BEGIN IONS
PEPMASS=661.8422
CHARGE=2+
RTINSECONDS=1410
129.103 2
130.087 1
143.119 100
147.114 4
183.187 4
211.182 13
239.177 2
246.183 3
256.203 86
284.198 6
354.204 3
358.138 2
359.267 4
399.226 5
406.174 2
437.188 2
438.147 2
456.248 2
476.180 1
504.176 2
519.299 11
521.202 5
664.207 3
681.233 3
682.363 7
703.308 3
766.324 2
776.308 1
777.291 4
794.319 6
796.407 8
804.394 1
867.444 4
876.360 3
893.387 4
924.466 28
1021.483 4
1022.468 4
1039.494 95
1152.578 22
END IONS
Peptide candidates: {"(+57.02)-LIDGANYC(+57.02)LVK": "80%"}
Neutral mass: 1321.670 Da
Fragment assignments:
- y1, 147.114
- y2, 246.183
- y3, 359.267
- y4, 519.299
- y5, 682.363
- y6, 796.407
- y7, 867.444
- y8, 924.466
- y9, 1039.494
- y10, 1152.578
- b2, 284.198
- b3, 399.226
- b4, 456.248
- b7, 804.394
- y1-H2O, 129.103
- y1-NH3, 130.087
- y9-H2O, 1021.483
- y9-NH3, 1022.468
- a1, 143.119
- a2, 256.203
- internal-DGAN, 358.138
- internal-GANY, 406.174
- internal-YC(+57.02)L, 437.188
- internal-NYC(+57.02), 438.147

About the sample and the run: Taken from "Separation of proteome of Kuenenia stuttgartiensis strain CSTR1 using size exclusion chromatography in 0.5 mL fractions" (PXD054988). The sample analysed here came from Candidatus Kuenenia stuttgartensis. The sample: run type: fraction series; strain: CSTR1; material: cell extract; extract: size exclusion fraction F3 (0.5 mL); fraction: F3. Protein digestion was performed with trypsin. MS/MS on Orbitrap Fusion, fragmentation by HCD.